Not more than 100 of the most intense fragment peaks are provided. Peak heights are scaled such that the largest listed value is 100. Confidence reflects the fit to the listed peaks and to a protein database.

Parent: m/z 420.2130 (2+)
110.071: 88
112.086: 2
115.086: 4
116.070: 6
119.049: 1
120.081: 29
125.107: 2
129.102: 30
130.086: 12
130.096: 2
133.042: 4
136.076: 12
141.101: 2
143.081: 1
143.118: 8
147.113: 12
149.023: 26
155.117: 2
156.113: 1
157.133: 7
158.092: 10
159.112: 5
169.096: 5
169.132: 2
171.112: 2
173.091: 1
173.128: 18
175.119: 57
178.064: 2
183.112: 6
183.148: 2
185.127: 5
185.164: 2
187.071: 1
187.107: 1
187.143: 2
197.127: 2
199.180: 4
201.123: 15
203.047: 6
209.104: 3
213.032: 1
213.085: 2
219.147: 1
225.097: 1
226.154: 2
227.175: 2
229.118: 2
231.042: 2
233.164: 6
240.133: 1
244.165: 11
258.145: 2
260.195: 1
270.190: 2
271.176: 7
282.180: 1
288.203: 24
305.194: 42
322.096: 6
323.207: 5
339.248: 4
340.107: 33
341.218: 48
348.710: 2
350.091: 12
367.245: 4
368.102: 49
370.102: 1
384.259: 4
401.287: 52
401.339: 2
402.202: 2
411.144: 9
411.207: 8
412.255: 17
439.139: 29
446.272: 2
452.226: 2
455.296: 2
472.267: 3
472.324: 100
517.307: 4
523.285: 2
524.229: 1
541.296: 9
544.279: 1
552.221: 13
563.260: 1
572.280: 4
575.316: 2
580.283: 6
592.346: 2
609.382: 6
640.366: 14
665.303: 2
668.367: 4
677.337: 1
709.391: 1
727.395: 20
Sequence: C(+39.99)SHALIR
Estimated confidence: 90%
Other contenders: n/a
Modifications: cyclised carbamidomethylation on C1
Calculated monoisotopic mass: 838.4120 Da
Backbone bonds with an ion: 6 of 6
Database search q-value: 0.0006
Species: Homo sapiens
Order not fixed by the main ion series: none
Fragment ions: imm. H at 110.071 | imm. R-NH3 at 112.086 | int(AL-CO) at 157.133 | y1-NH3 at 158.092 | y1 at 175.119 | int(AL) at 185.127 | int(LI-CO) at 199.180 | a2 at 203.047 | int(HA) at 209.104 | b2-H2O at 213.032 | int(SH) at 225.097 | int(LI) at 227.175 | b2 at 231.042 | y2-H2O at 270.190 | y2-NH3 at 271.176 | y2 at 288.203 | y5++ at 305.194 | a3 at 340.107 | y6++ at 348.710 | b3-H2O at 350.091 | b3 at 368.102 | y3-NH3 at 384.259 | y3 at 401.287 | a4 at 411.144 | p-H2O++ at 411.207 | b4 at 439.139 | y4-NH3 at 455.296 | y4 at 472.324 | a5 at 524.229 | b5 at 552.221 | y5 at 609.382 | b6 at 665.303

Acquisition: Species of origin: Homo sapiens. The sample: strain: LN308 glioblastoma cell line; material: conditioned medium (secretome); medium: serum-free DMEM; extract: ethanol-precipitated proteins, tryptic digest. Digestion enzyme: trypsin. Fragment spectra were generated by HCD and measured on Q Exactive.